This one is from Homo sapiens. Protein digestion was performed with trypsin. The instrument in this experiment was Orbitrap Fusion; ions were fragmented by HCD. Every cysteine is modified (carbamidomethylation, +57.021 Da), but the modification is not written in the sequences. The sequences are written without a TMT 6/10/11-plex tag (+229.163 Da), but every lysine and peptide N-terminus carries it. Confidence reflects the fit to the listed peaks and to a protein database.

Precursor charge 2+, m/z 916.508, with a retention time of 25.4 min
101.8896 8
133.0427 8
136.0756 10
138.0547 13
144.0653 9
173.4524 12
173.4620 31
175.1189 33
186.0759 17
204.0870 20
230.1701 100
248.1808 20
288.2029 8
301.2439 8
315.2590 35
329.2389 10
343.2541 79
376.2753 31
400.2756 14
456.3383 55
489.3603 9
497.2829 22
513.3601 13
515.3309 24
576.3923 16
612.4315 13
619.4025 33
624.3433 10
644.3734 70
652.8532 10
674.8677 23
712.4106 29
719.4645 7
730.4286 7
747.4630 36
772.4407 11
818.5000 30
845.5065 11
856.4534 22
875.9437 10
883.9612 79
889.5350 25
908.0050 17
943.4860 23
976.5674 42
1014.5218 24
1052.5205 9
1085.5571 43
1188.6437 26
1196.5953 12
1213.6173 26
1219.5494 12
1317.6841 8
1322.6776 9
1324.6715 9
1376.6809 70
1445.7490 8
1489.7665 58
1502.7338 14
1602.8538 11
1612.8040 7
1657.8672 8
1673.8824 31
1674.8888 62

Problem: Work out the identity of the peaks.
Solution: 175.1189: y1, 515.3309: y5, 644.3734: y6, 856.4534: y8, 943.4860: y9, 1014.5218: y10, 1085.5571: y11, 1213.6173: y12, 1376.6809: y13, 1489.7665: y14, 343.2541: b1, 456.3383: b2, 619.4025: b3, 747.4630: b4, 818.5000: b5, 889.5350: b6, 976.5674: b7, 1188.6437: b9, 1317.6841: b10, 1445.7490: b12, 1196.5953: y12-NH3, 730.4286: b4-NH3, 315.2590: a1, 719.4645: a4, 908.0050: p-NH3++, 136.0756: imm(Y), 230.1701: cleaved tag

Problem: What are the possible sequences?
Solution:
1. IIYQAASPDEGALVR	99%

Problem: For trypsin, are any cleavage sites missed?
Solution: None were missed.

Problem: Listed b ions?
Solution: b1, b2, b3, b4, b5, b6, b7, b9, b10 and b12.

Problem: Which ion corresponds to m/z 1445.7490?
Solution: Peak m/z 1445.7490 -> b12: the first 12 residues (IIYQAASPDEGA), charge 1+.